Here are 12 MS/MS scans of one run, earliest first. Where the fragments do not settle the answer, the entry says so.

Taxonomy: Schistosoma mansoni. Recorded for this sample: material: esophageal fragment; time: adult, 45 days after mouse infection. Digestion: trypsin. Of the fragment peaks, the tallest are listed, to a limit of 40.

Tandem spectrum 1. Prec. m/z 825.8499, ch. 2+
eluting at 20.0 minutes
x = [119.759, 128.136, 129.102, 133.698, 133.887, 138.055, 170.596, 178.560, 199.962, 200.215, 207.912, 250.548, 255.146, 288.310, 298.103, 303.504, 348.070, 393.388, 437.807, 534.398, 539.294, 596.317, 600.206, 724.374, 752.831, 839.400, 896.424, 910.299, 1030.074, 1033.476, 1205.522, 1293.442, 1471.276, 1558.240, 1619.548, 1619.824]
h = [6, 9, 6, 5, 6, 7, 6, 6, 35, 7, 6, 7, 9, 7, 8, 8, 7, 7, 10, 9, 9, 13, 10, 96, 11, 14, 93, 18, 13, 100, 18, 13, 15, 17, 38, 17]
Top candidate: QGEMGDHGDQGPP(ox)GPR
Confidence: 35%
Assigned peaks:
ion	m/z
y2-17	255.146
b3-17	298.103
y5	539.294
y6	596.317
b6-18	600.206
y7	724.374
y8	839.400
y9	896.424
b9-17	910.299
y10	1033.476
y12	1205.522

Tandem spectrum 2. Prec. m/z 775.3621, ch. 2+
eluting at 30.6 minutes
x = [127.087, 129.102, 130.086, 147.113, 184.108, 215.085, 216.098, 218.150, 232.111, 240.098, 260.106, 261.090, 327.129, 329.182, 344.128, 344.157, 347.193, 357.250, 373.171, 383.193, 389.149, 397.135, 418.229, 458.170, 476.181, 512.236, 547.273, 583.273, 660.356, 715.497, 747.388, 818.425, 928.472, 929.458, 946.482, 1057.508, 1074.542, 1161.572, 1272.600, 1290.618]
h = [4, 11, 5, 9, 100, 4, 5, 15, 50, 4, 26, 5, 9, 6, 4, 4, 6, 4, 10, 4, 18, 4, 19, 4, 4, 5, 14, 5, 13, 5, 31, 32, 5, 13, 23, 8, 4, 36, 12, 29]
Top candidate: (cam)-AMESQQASLEAEAK
Confidence: 65%
Assigned peaks:
ion	m/z
y1-18	129.102
y1-17	130.086
y1	147.113
int. SQ	216.098
y2	218.150
a2	232.111
b2	260.106
int. ME	261.090
y3-18	329.182
int. SQQ	344.157
y3	347.193
b3	389.149
y4	418.229
b4-18	458.170
b4	476.181
y5	547.273
y6	660.356
y7	747.388
y8	818.425
y9-18	928.472
y9-17	929.458
y9	946.482
y10-17	1057.508
y10	1074.542
y11	1161.572
y12-18	1272.600
y12	1290.618

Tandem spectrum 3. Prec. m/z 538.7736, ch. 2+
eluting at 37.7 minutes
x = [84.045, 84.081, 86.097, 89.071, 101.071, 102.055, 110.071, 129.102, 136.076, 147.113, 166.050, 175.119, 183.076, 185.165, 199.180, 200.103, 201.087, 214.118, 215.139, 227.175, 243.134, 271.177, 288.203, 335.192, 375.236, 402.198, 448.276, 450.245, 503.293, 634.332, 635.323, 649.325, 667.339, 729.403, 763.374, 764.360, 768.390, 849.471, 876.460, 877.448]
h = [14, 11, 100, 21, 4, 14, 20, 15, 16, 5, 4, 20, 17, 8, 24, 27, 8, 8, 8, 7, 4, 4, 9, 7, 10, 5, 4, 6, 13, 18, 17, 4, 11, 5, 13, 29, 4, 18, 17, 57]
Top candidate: AQ(deam)LEMSQIR
Confidence: 30%
Not ruled out: AQLEMSQ(deam)IR (confidence 10%)
The doubt is over which residue is modified.
Assigned peaks under the best match:
ion	m/z
immonium E-18	84.045
immonium L/I	86.097
immonium Q	101.071
immonium E	102.055
y1	175.119
b2-18	183.076
b2	201.087
y2-17	271.177
y2	288.203
y4	503.293
y5	634.332
y6	763.374
y7	876.460

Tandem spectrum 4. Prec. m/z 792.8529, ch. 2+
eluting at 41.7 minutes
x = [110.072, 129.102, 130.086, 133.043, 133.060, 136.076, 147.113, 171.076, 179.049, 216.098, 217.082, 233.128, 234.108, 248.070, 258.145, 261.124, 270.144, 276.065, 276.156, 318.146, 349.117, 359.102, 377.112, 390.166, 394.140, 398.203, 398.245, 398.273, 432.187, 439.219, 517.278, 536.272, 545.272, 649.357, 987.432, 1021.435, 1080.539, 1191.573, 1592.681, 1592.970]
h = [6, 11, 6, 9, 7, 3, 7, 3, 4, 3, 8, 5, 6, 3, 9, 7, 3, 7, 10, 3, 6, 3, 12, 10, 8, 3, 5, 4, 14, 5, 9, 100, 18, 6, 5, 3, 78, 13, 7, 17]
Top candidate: TN(deam)C(cam)QPGYNIPYEK
Confidence: 98%
Molecular formula: C69H101N17O24S
Mass error: -0.9 ppm
Cleavages seen: 8 of 12
Assigned peaks:
ion	m/z
y1-18	129.102
y1-17	130.086
immonium C(cam)	133.043
immonium Y	136.076
y1	147.113
b2	217.082
int. PY-28	233.128
int. N(deam)C(cam)-28	248.070
y2-18	258.145
int. PY	261.124
int. N(deam)C(cam)	276.065
y2	276.156
int. PGY	318.146
a3	349.117
b3-18	359.102
b3	377.112
int. PYE	390.166
int. PGYN	432.187
y3	439.219
y4	536.272
int. PGYNI	545.272
y5	649.357
y9	1080.539
y10-17	1191.573

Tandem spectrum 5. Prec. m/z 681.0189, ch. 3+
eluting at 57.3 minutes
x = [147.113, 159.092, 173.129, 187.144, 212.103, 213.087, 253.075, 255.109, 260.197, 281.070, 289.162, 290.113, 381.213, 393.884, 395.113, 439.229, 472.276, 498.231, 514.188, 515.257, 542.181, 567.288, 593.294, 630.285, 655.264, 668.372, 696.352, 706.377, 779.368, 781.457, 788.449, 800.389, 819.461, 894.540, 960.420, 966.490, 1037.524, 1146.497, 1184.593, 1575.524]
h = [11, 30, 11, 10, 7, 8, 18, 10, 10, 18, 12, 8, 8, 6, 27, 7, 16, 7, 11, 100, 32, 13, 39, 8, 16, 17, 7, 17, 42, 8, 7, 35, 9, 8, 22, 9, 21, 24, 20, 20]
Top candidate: TIKPNNLLWC(cam)GLDPENR with an M+1 precursor
Confidence: 99%
Molecular formula: C89H142N26O27S
Cleavages seen: 8 of 16
Assigned peaks:
ion	m/z
immonium W	159.092
a2	187.144
y2	289.162
int. PNNL	439.229
y4-17	498.231
y4	515.257
y5	630.285
b6	668.372
b7	781.457
y7	800.389
b8	894.540
y8	960.420
y9	1146.497

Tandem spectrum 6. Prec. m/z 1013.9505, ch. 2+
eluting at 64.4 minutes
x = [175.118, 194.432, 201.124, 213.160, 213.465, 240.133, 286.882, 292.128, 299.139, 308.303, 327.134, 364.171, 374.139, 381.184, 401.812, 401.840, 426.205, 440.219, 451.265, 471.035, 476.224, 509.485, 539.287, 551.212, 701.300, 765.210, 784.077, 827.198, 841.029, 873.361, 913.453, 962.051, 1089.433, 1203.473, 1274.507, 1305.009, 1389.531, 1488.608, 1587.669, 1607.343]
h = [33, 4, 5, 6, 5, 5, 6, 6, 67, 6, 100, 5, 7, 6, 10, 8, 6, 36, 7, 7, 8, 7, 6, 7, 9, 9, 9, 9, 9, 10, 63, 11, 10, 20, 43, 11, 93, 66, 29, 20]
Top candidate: YYIVVDANSEEC(cam)FFDR
Confidence: 99%
Molecular formula: C91H127N21O30S
Mass error: +4.2 ppm
Cleavages seen: 9 of 15
Assigned peaks:
ion	m/z
y1	175.118
int. IV	213.160
a2	299.139
b2	327.134
b3	440.219
b4	539.287
y6	873.361
y8	1089.433
y9	1203.473
y10	1274.507
y11	1389.531
y12	1488.608
y13	1587.669

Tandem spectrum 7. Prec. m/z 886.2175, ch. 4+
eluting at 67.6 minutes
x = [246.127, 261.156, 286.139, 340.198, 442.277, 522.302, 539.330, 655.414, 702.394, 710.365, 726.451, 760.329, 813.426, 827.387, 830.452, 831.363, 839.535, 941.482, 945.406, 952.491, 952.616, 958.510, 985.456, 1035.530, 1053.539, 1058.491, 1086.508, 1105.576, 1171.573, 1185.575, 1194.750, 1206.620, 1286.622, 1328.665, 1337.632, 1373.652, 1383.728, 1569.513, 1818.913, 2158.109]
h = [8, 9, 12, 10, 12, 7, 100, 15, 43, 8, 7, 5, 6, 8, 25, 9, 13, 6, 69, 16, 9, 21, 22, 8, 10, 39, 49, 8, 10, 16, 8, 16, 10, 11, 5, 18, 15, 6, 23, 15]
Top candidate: C(cam)IKN(deam)GDAANILLVPNKPLC(cam)LETFQQYPPLGR with an M+1 precursor
Confidence: 90%
Molecular formula: C158H254N42O46S2
Cleavages seen: 14 of 30
Assigned peaks:
ion	m/z
a2	246.127
int. PNK	340.198
y4	442.277
y5-17	522.302
y5	539.330
y6	702.394
int. PNKPLC(cam)	710.365
b7	760.329
y7-17	813.426
y7	830.452
b8	831.363
y8-17	941.482
b9	945.406
y8	958.510
b10	1058.491
y9	1105.576
b11	1171.573
y10	1206.620
b13	1383.728
y15	1818.913
y18	2158.109

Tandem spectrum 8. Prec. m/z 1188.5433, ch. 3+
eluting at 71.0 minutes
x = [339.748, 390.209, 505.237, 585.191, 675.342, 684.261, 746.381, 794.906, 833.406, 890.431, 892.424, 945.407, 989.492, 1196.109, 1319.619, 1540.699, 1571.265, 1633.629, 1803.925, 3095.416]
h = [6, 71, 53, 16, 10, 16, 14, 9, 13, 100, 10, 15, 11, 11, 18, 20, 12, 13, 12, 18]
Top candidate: VGWSTNDANLELGADNYGFGYGSDAVGSAGIN(deam)GTGR
Confidence: 90%
Molecular formula: C152H223N43O57
Mass error: +5.8 ppm
Cleavages seen: 9 of 35
Assigned peaks:
ion	m/z
y4	390.209
y5	505.237
y7	675.342
y8	746.381
y9	833.406
y10	890.431
b9	945.407
y11	989.492
y15	1319.619

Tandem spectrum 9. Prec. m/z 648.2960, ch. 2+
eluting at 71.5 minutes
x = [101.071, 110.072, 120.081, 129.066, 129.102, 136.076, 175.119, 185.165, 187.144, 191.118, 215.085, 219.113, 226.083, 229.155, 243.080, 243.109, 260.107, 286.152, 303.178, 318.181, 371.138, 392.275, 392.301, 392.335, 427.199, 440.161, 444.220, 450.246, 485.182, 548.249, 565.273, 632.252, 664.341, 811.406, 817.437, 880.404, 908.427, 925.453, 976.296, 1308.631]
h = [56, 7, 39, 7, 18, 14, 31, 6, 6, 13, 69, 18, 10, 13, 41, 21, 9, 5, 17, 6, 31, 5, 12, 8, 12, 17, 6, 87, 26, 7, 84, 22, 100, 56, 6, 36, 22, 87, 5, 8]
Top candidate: C(pyrocam)VQNFVDFQR
Confidence: 75%
Assigned peaks:
ion	m/z
immonium Q	101.071
immonium F	120.081
y1	175.119
a2	215.085
b2	243.080
int. QN	243.109
y2-17	286.152
y2	303.178
b3	371.138
y3	450.246
b4	485.182
y4-17	548.249
y4	565.273
b5	632.252
y5	664.341
y6	811.406
y7-17	908.427
y7	925.453

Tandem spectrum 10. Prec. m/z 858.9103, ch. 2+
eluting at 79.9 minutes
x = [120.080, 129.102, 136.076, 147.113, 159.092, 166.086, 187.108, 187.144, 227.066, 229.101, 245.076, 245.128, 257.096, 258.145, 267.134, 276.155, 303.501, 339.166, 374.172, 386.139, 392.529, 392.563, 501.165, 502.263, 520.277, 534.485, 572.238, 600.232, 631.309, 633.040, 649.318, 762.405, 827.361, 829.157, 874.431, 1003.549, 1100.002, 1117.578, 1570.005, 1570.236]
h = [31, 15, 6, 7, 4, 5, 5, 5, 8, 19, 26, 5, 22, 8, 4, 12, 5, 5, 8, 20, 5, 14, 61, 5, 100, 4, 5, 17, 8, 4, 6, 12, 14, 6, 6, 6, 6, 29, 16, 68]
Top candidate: C(pyrocam)IEDVNLQLEPFEK
Confidence: 75%
Assigned peaks:
ion	m/z
immonium F	120.080
y1-18	129.102
y1	147.113
int. ED-18	227.066
a2	229.101
int. ED	245.076
int. PF	245.128
b2	257.096
y2-18	258.145
y2	276.155
int. EPF	374.172
b3	386.139
b4	501.165
y4-18	502.263
y4	520.277
a5	572.238
b5	600.232
y5-18	631.309
y5	649.318
y6	762.405
b7	827.361
y8	1003.549
y9	1117.578

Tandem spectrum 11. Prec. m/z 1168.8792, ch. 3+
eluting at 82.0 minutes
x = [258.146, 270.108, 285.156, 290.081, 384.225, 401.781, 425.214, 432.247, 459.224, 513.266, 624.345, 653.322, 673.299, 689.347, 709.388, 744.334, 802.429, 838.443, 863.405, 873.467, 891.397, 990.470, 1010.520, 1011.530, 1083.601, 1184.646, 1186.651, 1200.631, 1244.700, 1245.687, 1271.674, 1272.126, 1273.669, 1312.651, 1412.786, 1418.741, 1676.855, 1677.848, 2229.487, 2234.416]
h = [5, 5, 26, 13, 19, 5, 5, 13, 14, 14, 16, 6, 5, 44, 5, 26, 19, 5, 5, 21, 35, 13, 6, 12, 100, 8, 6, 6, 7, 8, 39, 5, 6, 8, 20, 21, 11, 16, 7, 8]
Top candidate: (cam)-AGVVEC(cam)AFVESDVTEC(cam)EFFSTPLALGAEGVEK
Confidence: 40%
Assigned peaks:
ion	m/z
y2-18	258.146
b3	285.156
int. EC(cam)	290.081
b4	384.225
y4	432.247
b5	513.266
b6	673.299
y7	689.347
b7	744.334
y8	802.429
a8	863.405
y9	873.467
b8	891.397
b9	990.470
y11	1083.601
y12	1184.646
y13	1271.674
y14	1418.741
y16-18	1676.855
y16-17	1677.848

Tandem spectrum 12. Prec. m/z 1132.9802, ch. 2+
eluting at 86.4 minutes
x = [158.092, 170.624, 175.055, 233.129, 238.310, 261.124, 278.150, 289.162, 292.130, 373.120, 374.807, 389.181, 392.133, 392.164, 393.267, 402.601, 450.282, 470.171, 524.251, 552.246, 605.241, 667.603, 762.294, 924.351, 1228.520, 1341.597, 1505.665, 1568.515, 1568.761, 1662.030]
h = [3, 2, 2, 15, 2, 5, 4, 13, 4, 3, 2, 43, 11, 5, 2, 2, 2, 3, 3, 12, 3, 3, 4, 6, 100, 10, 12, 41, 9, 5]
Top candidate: C(pyrocam)GTAPYQYIPFAYWC(cam)DGGR
Confidence: 35%
Assigned peaks:
ion	m/z
y1-17	158.092
int. PY-28	233.129
int. PY	261.124
y3	289.162
int. YQ	292.130
b4	373.120
int. PYQ	389.181
b5	470.171
int. PYQY	552.246
b8	924.351
y10	1228.520
y11	1341.597